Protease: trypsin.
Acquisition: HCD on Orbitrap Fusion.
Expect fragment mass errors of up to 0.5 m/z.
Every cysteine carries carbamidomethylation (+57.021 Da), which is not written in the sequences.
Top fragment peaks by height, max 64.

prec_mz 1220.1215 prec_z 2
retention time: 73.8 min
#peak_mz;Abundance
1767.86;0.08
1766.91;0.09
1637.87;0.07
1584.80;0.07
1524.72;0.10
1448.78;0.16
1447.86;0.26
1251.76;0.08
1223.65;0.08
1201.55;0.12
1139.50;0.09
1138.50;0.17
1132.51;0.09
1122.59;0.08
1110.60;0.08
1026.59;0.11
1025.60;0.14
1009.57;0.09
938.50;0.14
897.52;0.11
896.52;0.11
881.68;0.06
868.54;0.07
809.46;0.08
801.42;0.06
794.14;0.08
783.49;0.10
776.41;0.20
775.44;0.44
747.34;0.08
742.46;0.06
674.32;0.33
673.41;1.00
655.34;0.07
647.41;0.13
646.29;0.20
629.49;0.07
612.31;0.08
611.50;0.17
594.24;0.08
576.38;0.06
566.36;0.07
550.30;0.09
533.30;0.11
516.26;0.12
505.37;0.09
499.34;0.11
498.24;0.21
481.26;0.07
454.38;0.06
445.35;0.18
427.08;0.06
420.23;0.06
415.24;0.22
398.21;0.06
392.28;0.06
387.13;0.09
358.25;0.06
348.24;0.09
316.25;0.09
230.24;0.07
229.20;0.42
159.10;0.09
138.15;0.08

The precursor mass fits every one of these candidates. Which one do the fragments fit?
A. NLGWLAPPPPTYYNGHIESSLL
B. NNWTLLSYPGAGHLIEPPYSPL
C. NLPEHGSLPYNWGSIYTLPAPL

Answer: B
b and y ions with a match: 4 for A, 14 for B and 4 for C.

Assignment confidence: 99%
Fragment assignments:
159.10 immonium W
229.20 y(2)
316.25 y(3)
387.13 a(3)
398.21 b(3)-NH3
415.24 b(3)
498.24 b(4)-H2O
516.26 b(4)
576.38 y(5)
629.49 b(5)
655.34 y(6)-H2O
673.41 y(6)
674.32 y(6) M+1
742.46 b(6)
801.42 a(7)
1447.86 y(14)
1448.78 y(14) M+1
1524.72 b(14)
1637.87 b(15)
1766.91 b(16)
1767.86 b(16) M+1